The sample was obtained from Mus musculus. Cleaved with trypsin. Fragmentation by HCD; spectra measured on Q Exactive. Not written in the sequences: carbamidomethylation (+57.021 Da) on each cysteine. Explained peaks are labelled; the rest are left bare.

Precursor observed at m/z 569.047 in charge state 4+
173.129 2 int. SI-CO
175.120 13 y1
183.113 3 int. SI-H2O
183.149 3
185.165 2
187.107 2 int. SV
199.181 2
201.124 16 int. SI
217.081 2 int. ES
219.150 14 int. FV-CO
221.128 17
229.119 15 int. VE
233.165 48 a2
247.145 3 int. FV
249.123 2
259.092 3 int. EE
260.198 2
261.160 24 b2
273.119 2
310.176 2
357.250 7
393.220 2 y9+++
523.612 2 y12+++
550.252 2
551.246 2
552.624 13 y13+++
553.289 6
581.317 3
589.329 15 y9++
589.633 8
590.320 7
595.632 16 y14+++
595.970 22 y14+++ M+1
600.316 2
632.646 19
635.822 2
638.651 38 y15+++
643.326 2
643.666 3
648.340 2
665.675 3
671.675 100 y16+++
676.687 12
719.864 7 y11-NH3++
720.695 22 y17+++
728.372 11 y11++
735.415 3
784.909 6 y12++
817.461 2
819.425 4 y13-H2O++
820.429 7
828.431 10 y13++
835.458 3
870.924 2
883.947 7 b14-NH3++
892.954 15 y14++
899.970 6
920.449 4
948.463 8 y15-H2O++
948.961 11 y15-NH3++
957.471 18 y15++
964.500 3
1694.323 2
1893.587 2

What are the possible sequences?
LFVEESIYDEFVRRSVER [confident]

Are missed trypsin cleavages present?
Missed cleavage count: 2; located after R13 and R14.

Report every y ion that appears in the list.
y1, y9, y11, y12, y13, y14, y15, y16 and y17.

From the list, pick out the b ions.
b2.